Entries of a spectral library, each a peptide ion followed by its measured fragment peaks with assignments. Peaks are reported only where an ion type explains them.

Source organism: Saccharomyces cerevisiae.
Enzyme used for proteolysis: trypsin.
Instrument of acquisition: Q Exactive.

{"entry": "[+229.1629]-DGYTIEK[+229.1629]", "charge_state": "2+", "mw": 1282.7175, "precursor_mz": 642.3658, "peak_list": [[136.076, 7, "imm. Y"], [230.171, 100, "cleaved tag"], [345.198, 34, "b1"], [376.276, 41, "y1"], [402.220, 17, "b2"], [505.319, 28, "y2"], [537.288, 27, "a3"], [565.283, 26, "b3"], [618.404, 16, "y3"], [633.365, 7, "precursor-H2O 2+"], [638.336, 10, "a4"], [648.319, 9, "b4-H2O"], [666.331, 39, "b4"], [719.452, 18, "y4"], [751.421, 11, "a5"], [761.405, 7, "b5-H2O"], [779.415, 19, "b5"], [880.461, 7, "a6"], [908.458, 24, "b6"], [939.537, 29, "y6"]]}
Assignment confidence: 0.99

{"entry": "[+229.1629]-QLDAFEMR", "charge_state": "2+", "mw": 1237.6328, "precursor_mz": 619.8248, "peak_list": [[112.087, 13, "imm. R-NH3"], [120.081, 78, "imm. F"], [158.093, 34, "y1-NH3"], [175.119, 81, "y1"], [219.113, 8, "AF internal"], [230.171, 99, "cleaved tag"], [277.119, 8, "FE internal"], [289.134, 27, "y2-NH3"], [300.157, 9, "LDA internal"], [306.160, 93, "y2"], [330.235, 29, "a1"], [348.156, 6, "AFE internal"], [358.230, 40, "b1"], [443.319, 6, "a2"], [471.314, 18, "b2"], [586.341, 100, "b3"], [629.383, 7, "a4"], [653.309, 92, "y5"], [657.378, 72, "b4"], [768.336, 13, "y6"], [776.452, 20, "a5"], [804.448, 44, "b5"], [881.420, 22, "y7"], [905.493, 12, "a6"], [933.490, 39, "b6"]]}
Assignment confidence: 0.99

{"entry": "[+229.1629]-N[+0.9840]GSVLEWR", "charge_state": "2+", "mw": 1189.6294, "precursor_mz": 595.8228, "peak_list": [[158.093, 22, "y1-NH3"], [159.092, 43, "imm. W"], [175.119, 71, "y1"], [230.171, 100, "cleaved tag"], [344.173, 22, "y2-NH3"], [345.198, 75, "b1"], [361.199, 81, "y2"], [489.252, 26, "b3"], [560.326, 22, "a4"], [588.320, 46, "b4"], [701.404, 32, "b5"], [802.453, 18, "a6"], [830.448, 39, "b6"], [846.449, 88, "y7"]]}
Assignment confidence: 0.99

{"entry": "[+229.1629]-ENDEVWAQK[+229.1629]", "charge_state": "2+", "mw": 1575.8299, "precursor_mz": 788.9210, "peak_list": [[159.092, 7, "imm. W"], [230.171, 100, "cleaved tag"], [331.219, 12, "a1"], [359.214, 13, "b1"], [376.277, 26, "y1"], [473.257, 6, "b2"], [504.336, 15, "y2"], [575.372, 18, "y3"], [588.284, 34, "b3"], [689.332, 7, "a4"], [717.327, 41, "b4"], [761.452, 15, "y4"], [816.396, 22, "b5"], [817.399, 23, "b5 isotope"], [1002.474, 11, "b6"]]}
Assignment confidence: 0.99

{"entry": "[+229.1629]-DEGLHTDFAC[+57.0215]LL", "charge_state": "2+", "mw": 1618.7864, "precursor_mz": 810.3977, "peak_list": [[110.072, 56, "imm. H"], [120.081, 21, "imm. F"], [133.043, 8, "imm. C(cam)"], [230.171, 94, "cleaved tag"], [345.198, 10, "b1"], [441.731, 16, "b6 2+"], [490.239, 36, "b7-H2O 2+"], [499.245, 100, "b7 2+"], [531.263, 14, "b3"], [563.773, 7, "b8-H2O 2+"], [572.779, 26, "b8 2+"], [608.298, 13, "b9 2+"], [616.352, 19, "a4"], [644.347, 52, "b4"], [781.406, 12, "b5"], [997.479, 8, "b7"]]}
Assignment confidence: 0.99